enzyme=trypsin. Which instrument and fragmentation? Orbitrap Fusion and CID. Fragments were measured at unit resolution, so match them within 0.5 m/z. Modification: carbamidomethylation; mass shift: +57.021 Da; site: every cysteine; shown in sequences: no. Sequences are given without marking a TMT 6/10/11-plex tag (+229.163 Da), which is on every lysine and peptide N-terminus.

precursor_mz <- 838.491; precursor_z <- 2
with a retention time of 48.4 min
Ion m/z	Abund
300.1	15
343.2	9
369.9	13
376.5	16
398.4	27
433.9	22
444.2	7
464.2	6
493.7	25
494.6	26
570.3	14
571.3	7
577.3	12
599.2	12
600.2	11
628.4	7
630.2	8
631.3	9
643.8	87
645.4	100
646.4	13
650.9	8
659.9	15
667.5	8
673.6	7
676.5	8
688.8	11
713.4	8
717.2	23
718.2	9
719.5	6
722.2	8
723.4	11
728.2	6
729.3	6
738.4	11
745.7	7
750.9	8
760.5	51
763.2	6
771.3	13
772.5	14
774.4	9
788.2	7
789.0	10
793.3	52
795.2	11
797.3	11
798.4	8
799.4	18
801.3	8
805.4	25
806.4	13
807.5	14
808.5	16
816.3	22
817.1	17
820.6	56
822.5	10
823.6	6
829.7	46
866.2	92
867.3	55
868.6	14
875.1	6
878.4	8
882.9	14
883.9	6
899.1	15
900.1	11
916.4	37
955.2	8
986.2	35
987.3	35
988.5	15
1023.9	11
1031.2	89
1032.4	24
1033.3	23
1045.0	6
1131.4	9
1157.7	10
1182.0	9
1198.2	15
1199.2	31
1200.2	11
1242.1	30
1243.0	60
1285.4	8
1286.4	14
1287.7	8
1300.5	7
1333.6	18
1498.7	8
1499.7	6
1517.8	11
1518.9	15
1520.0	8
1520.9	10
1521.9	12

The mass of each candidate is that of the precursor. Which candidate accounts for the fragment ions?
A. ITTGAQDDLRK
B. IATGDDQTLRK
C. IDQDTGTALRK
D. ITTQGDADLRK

The peptide is ITTGAQDDLRK (A). Count the b and y ions that match: 15 for A, 9 for B, 10 for C and 13 for D.

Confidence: 99%
Fragment annotation:
343.2 → b1+
444.2 → b2+
628.4 → y3-NH3+
645.4 → y3+
646.4 → y3+ M+1
650.9 → b10++
667.5 → y10++
760.5 → y4+
801.3 → b6+
829.7 → precursor-H2O++
916.4 → b7+
1300.5 → b10+
1333.6 → y10+